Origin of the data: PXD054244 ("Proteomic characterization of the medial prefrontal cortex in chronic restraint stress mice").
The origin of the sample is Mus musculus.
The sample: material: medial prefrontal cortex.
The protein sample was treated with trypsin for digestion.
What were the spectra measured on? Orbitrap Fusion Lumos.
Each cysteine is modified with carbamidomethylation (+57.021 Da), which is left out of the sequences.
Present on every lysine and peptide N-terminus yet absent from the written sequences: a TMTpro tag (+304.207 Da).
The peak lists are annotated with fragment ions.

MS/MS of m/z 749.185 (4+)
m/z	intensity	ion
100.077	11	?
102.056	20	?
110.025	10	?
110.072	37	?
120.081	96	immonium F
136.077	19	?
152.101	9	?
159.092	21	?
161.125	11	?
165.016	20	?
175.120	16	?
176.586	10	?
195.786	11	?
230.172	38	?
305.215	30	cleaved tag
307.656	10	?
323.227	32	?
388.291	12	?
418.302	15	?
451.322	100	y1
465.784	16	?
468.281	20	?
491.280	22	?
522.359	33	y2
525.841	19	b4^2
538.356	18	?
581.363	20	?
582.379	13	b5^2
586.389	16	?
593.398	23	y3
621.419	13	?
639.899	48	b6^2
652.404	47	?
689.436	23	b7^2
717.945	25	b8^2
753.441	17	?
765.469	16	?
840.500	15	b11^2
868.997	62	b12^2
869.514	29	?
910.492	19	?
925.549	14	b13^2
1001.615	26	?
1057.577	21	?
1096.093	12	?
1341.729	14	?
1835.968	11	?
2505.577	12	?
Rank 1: DKVVLDVGSGTGILCMFAAK (prob. 99%)
Formula: C115[13C]21H228N26[15N]6O37S2
Bonds covered: 11 of 19
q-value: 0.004
From protein: Protein arginine N-methyltransferase 1 (Prmt1, Q9JIF0)
Location: 89-108
Species: Mus musculus
Measured neutral mass: 2992.711 Da
Stretches of unproven order: D1-V4, S9-T11, L14-F17